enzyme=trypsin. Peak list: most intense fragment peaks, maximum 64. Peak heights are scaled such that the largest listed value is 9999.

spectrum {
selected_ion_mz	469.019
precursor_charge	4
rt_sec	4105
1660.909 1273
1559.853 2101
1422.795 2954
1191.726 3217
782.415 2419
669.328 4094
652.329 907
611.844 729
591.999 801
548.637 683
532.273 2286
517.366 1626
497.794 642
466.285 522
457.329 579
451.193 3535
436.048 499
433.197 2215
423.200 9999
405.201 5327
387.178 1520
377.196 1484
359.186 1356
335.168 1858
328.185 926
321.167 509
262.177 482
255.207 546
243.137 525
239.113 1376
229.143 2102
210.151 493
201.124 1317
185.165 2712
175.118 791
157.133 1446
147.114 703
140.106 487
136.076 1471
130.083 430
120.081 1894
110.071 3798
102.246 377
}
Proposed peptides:
- VITHSLIDVLLHEVER | 99%
Formula: C84H141N23O25 | Bonds covered: 10 of 15 | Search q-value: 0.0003
Peak assignments: imm H = 110.071, y1 = 175.118, a2 = 185.165, int. IDV = 328.185, y5++ = 335.168, y8++ = 497.794, y4 = 532.273, y15+++ = 591.999, y10++ = 611.844, y5 = 669.328, y6 = 782.415, y12 = 1422.795, y13 = 1559.853, y14 = 1660.909